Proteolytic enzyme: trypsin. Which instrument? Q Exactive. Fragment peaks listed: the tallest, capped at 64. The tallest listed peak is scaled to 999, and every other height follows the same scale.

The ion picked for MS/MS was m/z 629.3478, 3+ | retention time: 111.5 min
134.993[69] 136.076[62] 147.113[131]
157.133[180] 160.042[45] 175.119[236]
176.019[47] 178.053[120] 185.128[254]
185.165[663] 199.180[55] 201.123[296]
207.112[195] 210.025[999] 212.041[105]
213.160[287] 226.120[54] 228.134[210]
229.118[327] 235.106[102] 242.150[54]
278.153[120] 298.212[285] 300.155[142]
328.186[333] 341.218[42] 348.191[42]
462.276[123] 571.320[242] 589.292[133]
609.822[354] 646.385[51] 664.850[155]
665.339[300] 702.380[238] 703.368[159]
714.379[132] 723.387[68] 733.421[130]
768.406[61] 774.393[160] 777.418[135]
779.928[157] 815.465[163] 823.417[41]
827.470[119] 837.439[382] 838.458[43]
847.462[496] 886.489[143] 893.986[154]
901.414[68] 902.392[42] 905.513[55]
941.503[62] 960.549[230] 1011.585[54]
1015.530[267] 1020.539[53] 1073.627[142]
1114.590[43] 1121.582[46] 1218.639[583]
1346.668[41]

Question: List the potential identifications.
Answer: VLDIVQPTDKTVDALMK
Certainty: 99%
Close rivals: none

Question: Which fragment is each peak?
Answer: 147.11 = y1; 185.17 = a2; 213.16 = b2; 278.15 = y2; 300.16 = internal DAL; 328.19 = b3; 341.22 = internal IVQ; 462.28 = y4; 609.82 = y11 2+; 664.85 = y12-H2O 2+; 665.34 = y12-NH3 2+; 714.38 = y13-H2O 2+; 723.39 = y13 2+; 777.42 = y7; 779.93 = y14 2+; 837.44 = y15 2+; 893.99 = y16 2+; 905.51 = y8; 1020.54 = y9; 1121.58 = y10; 1218.64 = y11

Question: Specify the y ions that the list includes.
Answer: y1, y2, y4, y7, y8, y9, y10, y11, y13, y14, y15 and y16.

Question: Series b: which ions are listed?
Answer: b2 and b3.

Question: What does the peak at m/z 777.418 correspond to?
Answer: At m/z 777.418: y7, corresponding to the last 7 residues (TVDALMK), charge 1+.